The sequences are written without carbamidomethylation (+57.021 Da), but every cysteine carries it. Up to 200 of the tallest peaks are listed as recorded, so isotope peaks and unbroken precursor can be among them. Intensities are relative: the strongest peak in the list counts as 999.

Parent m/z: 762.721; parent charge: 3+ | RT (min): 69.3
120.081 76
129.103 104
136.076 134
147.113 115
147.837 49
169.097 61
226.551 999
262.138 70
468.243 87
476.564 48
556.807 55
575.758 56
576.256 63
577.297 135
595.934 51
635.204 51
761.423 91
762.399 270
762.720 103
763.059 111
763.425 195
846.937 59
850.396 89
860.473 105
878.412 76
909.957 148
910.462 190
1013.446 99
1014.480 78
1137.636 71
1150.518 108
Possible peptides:
  PPATTPPVVLYHYDASPFADK, 90%
Modifications: none; Elemental formula: C108H156N24O31; Calculated mass: 2285.1368 Da; Bond coverage: 8 of 20; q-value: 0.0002; Protein match: GST N-terminal domain-containing protein (FOMPIDRAFT_1035256, S8FZQ2); Location: 2-22; Measured neutral mass: 2285.141 Da
Fragment matches:
120.081  imm. F
129.103  y1-H2O
136.076  imm. Y
147.113  y1
262.138  y2
468.243  b5
575.758  y10++
576.256  y10++ isotope
577.297  y5
762.720  precursor+++
763.059  precursor+++ isotope
850.396  y8
860.473  b9
909.957  y16++
910.462  y16++ isotope
1013.446  y9
1150.518  y10

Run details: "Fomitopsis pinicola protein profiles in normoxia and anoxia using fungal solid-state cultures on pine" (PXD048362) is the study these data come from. Organism(s): Fomitopsis pinicola. Proteolysis was carried out with trypsin. Acquired on Orbitrap Exploris 480.